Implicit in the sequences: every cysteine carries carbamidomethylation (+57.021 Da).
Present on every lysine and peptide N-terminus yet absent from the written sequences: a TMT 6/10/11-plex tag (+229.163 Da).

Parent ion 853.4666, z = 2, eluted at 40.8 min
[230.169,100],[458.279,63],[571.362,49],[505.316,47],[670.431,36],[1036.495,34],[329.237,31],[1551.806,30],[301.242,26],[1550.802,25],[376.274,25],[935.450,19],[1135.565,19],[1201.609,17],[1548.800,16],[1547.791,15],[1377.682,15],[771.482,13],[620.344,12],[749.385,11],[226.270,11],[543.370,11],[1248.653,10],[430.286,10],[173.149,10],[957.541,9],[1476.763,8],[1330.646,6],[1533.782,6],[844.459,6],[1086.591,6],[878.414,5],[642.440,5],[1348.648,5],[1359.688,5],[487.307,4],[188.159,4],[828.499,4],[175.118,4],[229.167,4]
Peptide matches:
1. VELVTGEEDEK - 99%
Modified residues: only the fixed ones; Chemical formula: C68[13C]8H126N14[15N]2O27; Calculated mass: 1704.9187 Da; Mass error: -0.1 ppm; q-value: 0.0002; Protein match: E3 SUMO-protein ligase RanBP2 (RANBP2, P49792); Neutral mass: 1704.919 Da; Order not fixed by the main ion series: none
Peak labels: 376.27: y1 | 505.32: y2 | 620.34: y3 | 749.39: y4 | 935.45: y6 | 1036.50: y7 | 1135.57: y8 | 1248.65: y9 | 1377.68: y10 | 329.24: b1 | 458.28: b2 | 571.36: b3 | 670.43: b4 | 771.48: b5 | 828.50: b6 | 957.54: b7 | 1086.59: b8 | 1201.61: b9 | 1330.65: b10 | 487.31: y2-H2O | 1359.69: y10-H2O | 301.24: a1 | 430.29: a2 | 543.37: a3 | 642.44: a4 | 844.46: prec-H2O++ | 230.17: intact tag

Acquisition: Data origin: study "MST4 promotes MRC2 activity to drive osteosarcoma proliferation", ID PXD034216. Organism of origin: Homo sapiens. Experimental condition: strain: SaOS-2; material: osteosarcoma cells; tmt mix: MST4 overexpression and empty vector control, three replicates each. Cleaved with trypsin. Instrument: Orbitrap Fusion; fragmentation: HCD.